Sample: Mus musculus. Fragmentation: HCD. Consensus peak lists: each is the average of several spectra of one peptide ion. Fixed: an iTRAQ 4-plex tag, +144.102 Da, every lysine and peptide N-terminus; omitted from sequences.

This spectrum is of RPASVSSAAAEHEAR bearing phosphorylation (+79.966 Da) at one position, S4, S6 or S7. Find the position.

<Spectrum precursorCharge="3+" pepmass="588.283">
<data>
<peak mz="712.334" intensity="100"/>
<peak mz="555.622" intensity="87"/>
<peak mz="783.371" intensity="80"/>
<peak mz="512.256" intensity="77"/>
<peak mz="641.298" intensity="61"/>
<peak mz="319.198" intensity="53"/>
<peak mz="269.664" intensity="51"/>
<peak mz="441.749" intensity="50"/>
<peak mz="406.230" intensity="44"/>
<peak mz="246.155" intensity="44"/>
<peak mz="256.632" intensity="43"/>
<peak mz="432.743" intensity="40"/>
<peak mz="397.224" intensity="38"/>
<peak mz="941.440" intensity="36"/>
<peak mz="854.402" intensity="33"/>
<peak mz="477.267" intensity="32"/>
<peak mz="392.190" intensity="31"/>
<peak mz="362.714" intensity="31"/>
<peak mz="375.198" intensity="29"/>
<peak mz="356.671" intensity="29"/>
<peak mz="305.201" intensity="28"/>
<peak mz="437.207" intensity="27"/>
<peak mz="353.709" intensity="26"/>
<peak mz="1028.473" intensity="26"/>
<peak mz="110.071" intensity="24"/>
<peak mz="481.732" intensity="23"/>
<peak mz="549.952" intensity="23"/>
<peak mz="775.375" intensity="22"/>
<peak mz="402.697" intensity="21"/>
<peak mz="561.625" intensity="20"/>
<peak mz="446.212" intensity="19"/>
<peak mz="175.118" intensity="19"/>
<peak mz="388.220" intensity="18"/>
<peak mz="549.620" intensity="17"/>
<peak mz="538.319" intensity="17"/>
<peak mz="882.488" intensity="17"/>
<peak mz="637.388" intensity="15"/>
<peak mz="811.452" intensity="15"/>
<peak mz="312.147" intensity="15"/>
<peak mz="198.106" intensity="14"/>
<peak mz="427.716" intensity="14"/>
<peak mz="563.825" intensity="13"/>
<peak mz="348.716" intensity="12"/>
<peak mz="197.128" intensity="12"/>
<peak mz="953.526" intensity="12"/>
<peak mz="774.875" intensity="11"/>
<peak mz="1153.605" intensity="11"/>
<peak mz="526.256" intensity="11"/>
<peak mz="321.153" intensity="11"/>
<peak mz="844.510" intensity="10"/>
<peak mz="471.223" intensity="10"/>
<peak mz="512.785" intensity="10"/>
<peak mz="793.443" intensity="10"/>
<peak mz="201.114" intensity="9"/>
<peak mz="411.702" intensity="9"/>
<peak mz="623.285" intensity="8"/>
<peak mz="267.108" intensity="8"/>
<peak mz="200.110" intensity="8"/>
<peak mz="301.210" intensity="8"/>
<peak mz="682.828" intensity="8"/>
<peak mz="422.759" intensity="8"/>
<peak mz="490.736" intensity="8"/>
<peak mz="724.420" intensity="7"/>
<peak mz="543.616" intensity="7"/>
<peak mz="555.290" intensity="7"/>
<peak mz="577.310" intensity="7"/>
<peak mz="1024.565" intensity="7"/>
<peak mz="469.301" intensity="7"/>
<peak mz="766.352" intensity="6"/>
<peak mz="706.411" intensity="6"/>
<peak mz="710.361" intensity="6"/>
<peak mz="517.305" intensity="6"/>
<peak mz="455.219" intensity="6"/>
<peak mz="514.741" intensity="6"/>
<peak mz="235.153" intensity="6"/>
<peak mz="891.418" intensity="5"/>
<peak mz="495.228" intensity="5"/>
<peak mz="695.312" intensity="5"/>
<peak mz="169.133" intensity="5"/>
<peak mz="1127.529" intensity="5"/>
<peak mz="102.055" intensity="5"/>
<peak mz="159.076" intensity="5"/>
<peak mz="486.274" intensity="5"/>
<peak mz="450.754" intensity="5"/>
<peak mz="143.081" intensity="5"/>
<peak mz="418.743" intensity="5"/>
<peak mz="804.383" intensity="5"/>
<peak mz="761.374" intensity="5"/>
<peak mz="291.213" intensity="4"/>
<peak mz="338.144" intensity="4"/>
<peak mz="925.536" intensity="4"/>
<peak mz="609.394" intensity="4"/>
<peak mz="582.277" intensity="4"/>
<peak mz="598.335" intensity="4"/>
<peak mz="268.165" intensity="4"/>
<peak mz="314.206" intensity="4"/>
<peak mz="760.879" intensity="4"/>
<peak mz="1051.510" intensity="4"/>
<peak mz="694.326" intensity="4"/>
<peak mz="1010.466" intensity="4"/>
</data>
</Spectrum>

Placement on S4 fits y10^2+ at 514.741 and y10 at 1028.473; placement on S6 does not. Looking at y9^2+ at 471.223, y9 at 941.440 and y10 at 1028.473, the match is with S4, not with S7. The modification is assigned to S4: RPAS[Phospho]VSSAAAEHEAR.

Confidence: 99%
Fragment annotation: 175.12 -> y1 +R; 246.16 -> y2 +A; 375.20 -> y3 +E; 512.26 -> y4 +H; 256.63 -> y4^2+; 641.30 -> y5 +E; 321.15 -> y5^2+; 712.33 -> y6 +A; 356.67 -> y6^2+; 783.37 -> y7 +A; 392.19 -> y7^2+; 854.40 -> y8 +A; 941.44 -> y9 +S; 471.22 -> y9^2+; 1028.47 -> y10 +S; 514.74 -> y10^2+; 301.21 -> b1 +R; 469.30 -> b3 +PA; 235.15 -> b3^2+; 411.70 -> b6^2+ +S[Phospho]VS; 455.22 -> b7^2+ +S; 490.74 -> b8^2+ +A; 1051.51 -> b9 +A; 526.26 -> b9^2+; 495.23 -> y4-NH3; 623.29 -> y5-H2O; 312.15 -> y5-H2O^2+; 694.33 -> y6-H2O; 695.31 -> y6-NH3; 766.35 -> y7-NH3; 1010.47 -> y10-H2O; 682.83 -> y14-H3PO4^2+; 538.32 -> b4-H3PO4; 269.66 -> b4-H3PO4^2+; 637.39 -> b5-H3PO4; 319.20 -> b5-H3PO4^2+; 724.42 -> b6-H3PO4; 804.38 -> b6-H2O; 362.71 -> b6-H3PO4^2+; 402.70 -> b6-H2O^2+; 811.45 -> b7-H3PO4; 891.42 -> b7-H2O; 406.23 -> b7-H3PO4^2+; 446.21 -> b7-H2O^2+; 882.49 -> b8-H3PO4; 441.75 -> b8-H3PO4^2+; 481.73 -> b8-H2O^2+; 953.53 -> b9-H3PO4; 477.27 -> b9-H3PO4^2+; 1024.57 -> b10-H3PO4; 512.79 -> b10-H3PO4^2+; 1153.61 -> b11-H3PO4; 577.31 -> b11-H3PO4^2+; 710.36 -> b13-H3PO4^2+; 555.62 -> precursor-H3PO4^3+; 582.28 -> precursor-H2O^3+; 143.08 -> AA internal; 159.08 -> SA internal; 267.11 -> EH internal; 338.14 -> AEH internal; 102.06 -> E immonium; 110.07 -> H immonium